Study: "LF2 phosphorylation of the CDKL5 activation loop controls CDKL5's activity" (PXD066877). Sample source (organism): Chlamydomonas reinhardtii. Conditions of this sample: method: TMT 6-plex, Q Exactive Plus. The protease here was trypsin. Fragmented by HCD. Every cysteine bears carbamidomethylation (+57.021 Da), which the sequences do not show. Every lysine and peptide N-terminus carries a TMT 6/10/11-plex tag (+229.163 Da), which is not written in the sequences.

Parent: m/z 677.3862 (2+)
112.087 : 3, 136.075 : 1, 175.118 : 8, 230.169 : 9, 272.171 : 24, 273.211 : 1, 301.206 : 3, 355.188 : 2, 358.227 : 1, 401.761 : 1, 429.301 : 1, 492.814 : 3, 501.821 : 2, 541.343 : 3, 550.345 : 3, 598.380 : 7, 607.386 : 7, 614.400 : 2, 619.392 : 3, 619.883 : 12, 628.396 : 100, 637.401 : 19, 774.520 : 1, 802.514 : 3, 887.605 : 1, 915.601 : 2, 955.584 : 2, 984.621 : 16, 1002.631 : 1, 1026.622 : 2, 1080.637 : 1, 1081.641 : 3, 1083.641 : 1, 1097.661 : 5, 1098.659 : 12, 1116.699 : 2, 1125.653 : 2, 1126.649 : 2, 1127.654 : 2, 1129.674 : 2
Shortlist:
* AGSKLS(ph)PR 99%
Modifications: phosphorylation on S6 | Elemental formula: C50[13C]8H103N14[15N]2O18P | Precursor mass error: -0.3 ppm | Explained intensity: 66% | Backbone bonds with an ion: 6 of 7 | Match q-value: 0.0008 | Measured neutral mass: 1352.758 Da | Order not fixed by the main ion series: S3-K4
Peaks accounted for: precursor-H3PO4(2+) (628.396) | y2 (272.171) | b6-H3PO4 (984.621) | tag ion (230.169) | y1 (175.118) | b4 (802.514) | imm R-NH3 (112.087) | b6-H3PO4(2+) (492.814) | b1 (301.206) | b7-H3PO4(2+) (541.343) | y7-H3PO4 (955.584) | b5 (915.601) | a1 (273.211) | b4(2+) (401.761) | b2 (358.227) | a5 (887.605) | a4 (774.520)